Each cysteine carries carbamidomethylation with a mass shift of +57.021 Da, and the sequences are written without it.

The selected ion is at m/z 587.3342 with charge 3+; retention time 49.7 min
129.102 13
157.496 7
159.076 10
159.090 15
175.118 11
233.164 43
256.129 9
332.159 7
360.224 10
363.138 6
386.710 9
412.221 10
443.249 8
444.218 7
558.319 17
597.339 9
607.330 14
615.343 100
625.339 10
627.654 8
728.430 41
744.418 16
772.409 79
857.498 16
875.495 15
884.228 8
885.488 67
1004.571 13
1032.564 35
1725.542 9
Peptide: NRPIGSFLFLGPTGVGK, probability 90%
Modifications: none | Chemical formula: C82H130N22O21 | Precursor error: +1.5 ppm | Share of listed intensity explained: 77% | Bonds covered: 7 of 16 | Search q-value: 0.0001 | Protein match: Putative heat shock protein 101 (TGGT1_257990, S7UZ38) | Position in protein: 597-613 | Precursor neutral mass: 1758.981 Da | Order not fixed by the main ion series: N1-S6, P12-T13, G14-K17
Peak labels:
y1-H2O: 129.102
internal TG: 159.076
internal GPT: 256.129
y4: 360.224
b7++: 386.710
b8++: 443.249
y6: 558.319
y7-H2O: 597.339
b6-H2O: 607.330
y7: 615.343
b6: 625.339
y8: 728.430
a7: 744.418
b7: 772.409
y9-H2O: 857.498
y9: 875.495
b8: 885.488
b9: 1032.564

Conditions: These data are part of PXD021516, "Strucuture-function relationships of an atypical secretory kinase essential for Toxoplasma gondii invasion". Sample source (organism): Toxoplasma gondii GT1. The peptides come from proteins digested with trypsin. Instrument of acquisition: Q Exactive Plus.